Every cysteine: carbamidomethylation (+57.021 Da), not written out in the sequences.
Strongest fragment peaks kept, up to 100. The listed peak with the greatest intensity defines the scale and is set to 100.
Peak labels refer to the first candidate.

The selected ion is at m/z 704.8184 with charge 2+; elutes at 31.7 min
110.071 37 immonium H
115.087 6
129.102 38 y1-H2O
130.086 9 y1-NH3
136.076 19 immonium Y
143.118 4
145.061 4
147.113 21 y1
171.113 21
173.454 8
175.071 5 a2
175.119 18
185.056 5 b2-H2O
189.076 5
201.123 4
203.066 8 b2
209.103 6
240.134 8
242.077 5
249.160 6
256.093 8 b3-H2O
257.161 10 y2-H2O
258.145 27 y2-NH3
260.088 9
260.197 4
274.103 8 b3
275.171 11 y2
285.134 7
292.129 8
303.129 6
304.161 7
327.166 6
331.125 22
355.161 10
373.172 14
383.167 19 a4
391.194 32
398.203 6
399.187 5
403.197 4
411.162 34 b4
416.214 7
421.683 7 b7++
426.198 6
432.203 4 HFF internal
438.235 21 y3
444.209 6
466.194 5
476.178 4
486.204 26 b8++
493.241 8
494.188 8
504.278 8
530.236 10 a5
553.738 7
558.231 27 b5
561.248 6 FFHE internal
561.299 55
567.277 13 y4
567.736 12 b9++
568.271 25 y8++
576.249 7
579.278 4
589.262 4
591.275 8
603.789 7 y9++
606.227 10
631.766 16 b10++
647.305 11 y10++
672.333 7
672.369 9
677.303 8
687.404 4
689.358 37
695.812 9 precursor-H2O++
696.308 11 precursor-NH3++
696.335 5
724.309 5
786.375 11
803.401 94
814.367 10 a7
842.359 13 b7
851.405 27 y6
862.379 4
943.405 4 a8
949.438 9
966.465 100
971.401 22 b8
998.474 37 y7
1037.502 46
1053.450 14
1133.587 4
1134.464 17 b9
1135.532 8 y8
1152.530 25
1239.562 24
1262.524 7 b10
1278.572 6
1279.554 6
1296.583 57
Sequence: DSAHFFHEYQK - 99%
Calculated mass: 1407.6208 Da; Error: +1.1 ppm; Explained intensity: 42%; Bonds covered: 9 of 10; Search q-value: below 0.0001; Protein: UbiD family protein (SMUL_1901, A0AA86AM25); Neutral mass: 1407.622 Da; Order not fixed by the main ion series: F6-H7

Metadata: Organisms in this study: Sulfurospirillum multivorans and Sulfurospirillum cavolei NBRC 109482. Sample details: material: cells; extract: crude extract, short SDS gel cleanup. Proteolytic enzyme: trypsin. Spectra were acquired by HCD fragmentation; the instrument was Orbitrap Fusion.